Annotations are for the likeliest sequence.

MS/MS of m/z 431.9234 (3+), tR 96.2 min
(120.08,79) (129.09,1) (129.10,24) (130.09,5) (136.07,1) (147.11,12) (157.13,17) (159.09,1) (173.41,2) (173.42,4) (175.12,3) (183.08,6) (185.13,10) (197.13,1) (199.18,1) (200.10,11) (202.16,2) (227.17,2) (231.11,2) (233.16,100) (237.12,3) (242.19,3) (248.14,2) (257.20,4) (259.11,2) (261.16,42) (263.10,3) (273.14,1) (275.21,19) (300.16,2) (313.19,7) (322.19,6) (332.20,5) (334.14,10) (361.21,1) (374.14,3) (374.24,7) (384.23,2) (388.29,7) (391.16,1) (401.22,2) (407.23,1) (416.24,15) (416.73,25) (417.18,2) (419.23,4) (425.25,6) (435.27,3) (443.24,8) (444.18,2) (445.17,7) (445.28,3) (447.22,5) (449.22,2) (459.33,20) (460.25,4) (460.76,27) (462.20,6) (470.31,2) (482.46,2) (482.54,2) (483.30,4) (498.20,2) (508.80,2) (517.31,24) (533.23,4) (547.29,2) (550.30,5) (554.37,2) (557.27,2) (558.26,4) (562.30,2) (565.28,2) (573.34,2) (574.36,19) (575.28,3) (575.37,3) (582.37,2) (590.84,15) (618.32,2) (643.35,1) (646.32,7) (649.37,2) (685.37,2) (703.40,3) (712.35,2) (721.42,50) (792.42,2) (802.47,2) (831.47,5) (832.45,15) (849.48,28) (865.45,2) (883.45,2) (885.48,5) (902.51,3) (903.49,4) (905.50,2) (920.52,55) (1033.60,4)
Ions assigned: 233.16 [a2]; 120.08 [imm F]; 920.52 [y8]; 721.42 [y6]; 261.16 [b2]; 849.48 [y7]; 460.76 [y8 2+]; 416.73 [y7-NH3 2+]; 517.31 [y9 2+]; 129.10 [y1-H2O]; 459.33 [y4]; 275.21 [y2]; 574.36 [y5]; 157.13 [LA-CO internal]; 416.24 [y7-H2O 2+]; 832.45 [y7-NH3]; 590.84 [y10 2+]; 147.11 [y1]; 200.10 [AQ internal]; 185.13 [LA internal]; 334.14 [FDA internal]; 388.29 [y3]; 374.24 [b3]; 313.19 [LAQ internal]; 425.25 [y7 2+]; 462.20 [AQFD internal]; 130.09 [y1-NH3]; 447.22 [FDAI internal]; 332.20 [FLA internal]; 831.47 [y7-H2O]; 903.49 [y8-NH3]; 460.25 [FLAQ internal]; 257.20 [y2-H2O]; 1033.60 [y9]; 242.19 [IK internal]; 263.10 [FD internal]; 902.51 [y8-H2O]; 445.28 [b4]; 300.16 [DAI internal]; 573.34 [b5]; 508.80 [y9-NH3 2+]; 391.16 [QFD internal]; 361.21 [y6 2+]
Best hit: IFLAQFDAIKK
Probability: 99%
PTMs: none | Elemental formula: C63H100N14O15 | Theoretical neutral mass: 1292.7493 Da | Error: -0.7 ppm

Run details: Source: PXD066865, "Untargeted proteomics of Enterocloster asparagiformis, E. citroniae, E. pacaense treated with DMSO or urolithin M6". Recorded for this sample: material: cell lysate; treatment: vehicle (DMSO); time: 4 h. Proteins were digested with trypsin. MS instrument: Orbitrap Fusion.